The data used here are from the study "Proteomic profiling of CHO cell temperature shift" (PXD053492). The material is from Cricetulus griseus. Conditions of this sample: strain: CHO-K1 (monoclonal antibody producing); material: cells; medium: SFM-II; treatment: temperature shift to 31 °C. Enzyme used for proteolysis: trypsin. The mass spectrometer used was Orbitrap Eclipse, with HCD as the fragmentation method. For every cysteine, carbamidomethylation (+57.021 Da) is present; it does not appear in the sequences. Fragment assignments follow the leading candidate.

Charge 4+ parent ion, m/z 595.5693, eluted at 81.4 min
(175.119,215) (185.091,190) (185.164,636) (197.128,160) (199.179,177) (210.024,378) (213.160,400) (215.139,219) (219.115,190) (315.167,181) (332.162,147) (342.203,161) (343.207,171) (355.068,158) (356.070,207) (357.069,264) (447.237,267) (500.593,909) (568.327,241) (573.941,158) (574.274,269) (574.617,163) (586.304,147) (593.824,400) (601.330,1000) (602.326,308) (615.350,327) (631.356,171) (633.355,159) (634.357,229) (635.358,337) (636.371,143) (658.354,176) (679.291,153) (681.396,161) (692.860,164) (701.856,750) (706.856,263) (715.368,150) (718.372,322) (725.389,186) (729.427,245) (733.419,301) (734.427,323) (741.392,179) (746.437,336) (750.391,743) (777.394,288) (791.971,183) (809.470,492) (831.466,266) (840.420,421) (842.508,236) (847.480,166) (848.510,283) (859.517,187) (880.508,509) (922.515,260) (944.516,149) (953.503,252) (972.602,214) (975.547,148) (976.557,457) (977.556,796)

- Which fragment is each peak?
  m/z 175.12: y1
m/z 601.33: y5
m/z 729.43: y6
m/z 842.51: y7
m/z 593.82: y11^2+
m/z 658.35: y12^2+
m/z 701.86: y13^2+
m/z 750.39: y14^2+
m/z 500.59: y14^3+
m/z 219.12: b2
m/z 568.33: b5
m/z 681.40: b6
m/z 809.47: b8
m/z 880.51: b9
m/z 977.56: b10
m/z 692.86: y13-H2O^2+
m/z 741.39: y14-H2O^2+
m/z 777.39: y15-NH3^2+
m/z 734.43: b7-H2O
m/z 185.09: PS internal

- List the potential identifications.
  FAVHLLAGAPSEGSEALKPELSR
Est. probability: 99%